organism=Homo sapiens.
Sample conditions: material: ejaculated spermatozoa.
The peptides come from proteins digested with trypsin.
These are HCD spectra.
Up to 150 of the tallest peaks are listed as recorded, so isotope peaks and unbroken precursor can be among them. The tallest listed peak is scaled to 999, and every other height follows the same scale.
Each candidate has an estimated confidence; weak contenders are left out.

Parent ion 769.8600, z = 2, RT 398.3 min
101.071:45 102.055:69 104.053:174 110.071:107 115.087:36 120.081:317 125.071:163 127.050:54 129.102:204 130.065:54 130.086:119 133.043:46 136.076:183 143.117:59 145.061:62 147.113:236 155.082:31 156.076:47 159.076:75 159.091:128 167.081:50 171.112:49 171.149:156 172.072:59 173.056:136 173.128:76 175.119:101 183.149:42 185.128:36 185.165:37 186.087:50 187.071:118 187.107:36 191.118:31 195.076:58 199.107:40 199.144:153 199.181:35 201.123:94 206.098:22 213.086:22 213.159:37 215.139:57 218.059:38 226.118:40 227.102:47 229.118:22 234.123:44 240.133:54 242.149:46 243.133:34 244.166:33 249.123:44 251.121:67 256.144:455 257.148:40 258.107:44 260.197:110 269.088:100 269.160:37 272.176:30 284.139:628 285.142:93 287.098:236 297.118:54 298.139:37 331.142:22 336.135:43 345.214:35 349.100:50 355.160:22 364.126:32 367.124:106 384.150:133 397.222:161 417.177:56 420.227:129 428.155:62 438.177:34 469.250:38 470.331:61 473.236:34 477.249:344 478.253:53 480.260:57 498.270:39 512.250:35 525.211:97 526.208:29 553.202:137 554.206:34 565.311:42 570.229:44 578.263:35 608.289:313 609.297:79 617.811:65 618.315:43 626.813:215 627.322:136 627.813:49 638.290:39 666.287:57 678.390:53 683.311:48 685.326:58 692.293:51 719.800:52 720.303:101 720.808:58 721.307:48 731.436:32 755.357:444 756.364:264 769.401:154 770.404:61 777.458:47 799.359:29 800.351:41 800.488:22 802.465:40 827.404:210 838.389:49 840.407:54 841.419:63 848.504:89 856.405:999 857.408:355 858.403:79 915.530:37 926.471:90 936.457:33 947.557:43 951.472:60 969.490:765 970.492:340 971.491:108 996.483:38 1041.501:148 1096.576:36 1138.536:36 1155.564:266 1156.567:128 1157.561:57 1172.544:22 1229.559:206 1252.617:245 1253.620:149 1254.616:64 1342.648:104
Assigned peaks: 856.405: y7; 969.490: y8; 284.139: int PW; 256.144: int PW-CO; 755.357: y6; 857.408: y7 13C; 477.249: y4; 970.492: y8 13C; 120.081: immonium F; 608.289: y5; 1155.564: y9; 756.364: y6 13C; 1252.617: y10; 287.098: b3; 147.113: y1; 626.813: y10^2; 129.102: y1-H2O; 104.053: immonium M; 397.222: int PWL; 1253.620: y10 13C; 553.202: b5-NH3; 173.056: b2; 384.150: b4; 420.227: y3; 159.091: immonium W; 1156.567: y9 13C; 130.086: y1-NH3; 260.197: y2; 971.491: y8 13C2; 367.124: b4-NH3; 269.088: b3-H2O; 285.142: int PW 13C; 609.297: y5 13C; 617.811: y10-H2O^2; 1254.616: y10 13C2; 145.061: a2; 951.472: y8-H2O; 172.072: int GN; 1157.561: y9 13C2; 215.139: int LT; 666.287: b6-NH3; 478.253: y4 13C; 349.100: int MGC[Carbamidomethyl]; 838.389: y7-H2O; 683.311: b6; 133.043: immonium C(cam); 570.229: b5; 249.123: int TF; 336.135: int FMG; 618.315: y10-H2O^2 13C; 257.148: int PW-CO 13C; 498.270: int PWLT; 218.059: int GC[Carbamidomethyl]; 1138.536: y9-NH3; 554.206: b5-NH3 13C; 331.142: int GC[Carbamidomethyl]L
Top hit: DGNPWLTFMGC[Carbamidomethyl]LK (0.99)
Modifications: carbamidomethylation on C11 | Theoretical neutral mass: 1537.7058 Da | Precursor error: -0.2 ppm | Matched intensity: 63% | Protein match: Prostate and testis expressed protein 1 (PATE1, Q8WXA2) | Residues: 84-96 | Taxon: Homo sapiens